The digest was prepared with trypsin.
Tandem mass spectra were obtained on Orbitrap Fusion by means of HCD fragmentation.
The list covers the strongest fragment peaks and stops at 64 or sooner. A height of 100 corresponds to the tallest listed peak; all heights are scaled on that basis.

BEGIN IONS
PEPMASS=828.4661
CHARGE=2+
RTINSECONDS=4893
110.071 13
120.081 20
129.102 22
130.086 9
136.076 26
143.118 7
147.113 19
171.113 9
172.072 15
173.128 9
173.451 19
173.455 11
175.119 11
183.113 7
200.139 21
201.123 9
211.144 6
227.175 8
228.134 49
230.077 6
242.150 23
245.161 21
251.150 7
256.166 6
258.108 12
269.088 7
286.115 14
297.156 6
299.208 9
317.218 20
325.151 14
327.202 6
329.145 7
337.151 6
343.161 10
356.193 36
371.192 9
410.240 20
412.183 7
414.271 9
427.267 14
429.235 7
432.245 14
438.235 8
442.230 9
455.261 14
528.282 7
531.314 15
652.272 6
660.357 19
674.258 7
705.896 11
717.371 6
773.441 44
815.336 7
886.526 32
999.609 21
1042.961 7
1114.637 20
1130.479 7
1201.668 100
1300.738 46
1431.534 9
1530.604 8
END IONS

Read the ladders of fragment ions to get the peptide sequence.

The neutral mass is 1654.918 Da for the 2+ precursor at m/z 828.4661.

Series: y; read from: C-terminus; start: water plus a proton (19.018):
y1 147.113: +128.095 = K
y3 317.218: +170.105 = maybe A + V, or G + L/I; order not shown
y4 432.245: +115.027 = D
y5 531.314: +99.069 = V
y6 660.357: +129.043 = E
y7 773.441: +113.084 = L/I
y8 886.526: +113.085 = L/I
y9 999.609: +113.083 = L/I
y10 1114.637: +115.028 = D
y11 1201.668: +87.031 = S
y12 1300.738: +99.070 = V
Subtract the last y ion from the whole peptide (MH+): 355.19 = a gap, left open

b ions, from the N-terminus, starting at a proton (1.007):
b 228.134: +227.127 = maybe A + R, or L/I + N, or Q + V; order not shown
b 356.193: +128.059 = Q
b 455.261: +99.068 = V

Partial sequence: <gap 227.127>QVSDLLLEVD<gap 170.105>K. Each L may be isoleucine.

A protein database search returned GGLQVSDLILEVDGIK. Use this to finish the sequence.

GGL weighs 227.127, for the gap of 227.127.
GI weighs 170.106, for the gap of 170.105.
Its calculated mass is 1654.914 Da, and the precursor gives 1654.918.

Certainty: 0.99
Labelled peaks: 129.10 (y1-H2O); 130.09 (y1-NH3); 143.12 (int. GL-CO); 147.11 (y1); 171.11 (int. GL); 200.14 (a3); 227.18 (int. LI); 228.13 (b3); 242.15 (int. LQ); 299.21 (y3-H2O); 317.22 (y3); 356.19 (b4); 427.27 (a5); 429.24 (int. SDLI); 432.25 (y4); 438.24 (b5-NH3); 455.26 (b5); 531.31 (y5); 660.36 (y6); 705.90 (y13-H2O^2+); 773.44 (y7); 886.53 (y8); 999.61 (y9); 1114.64 (y10); 1201.67 (y11); 1300.74 (y12)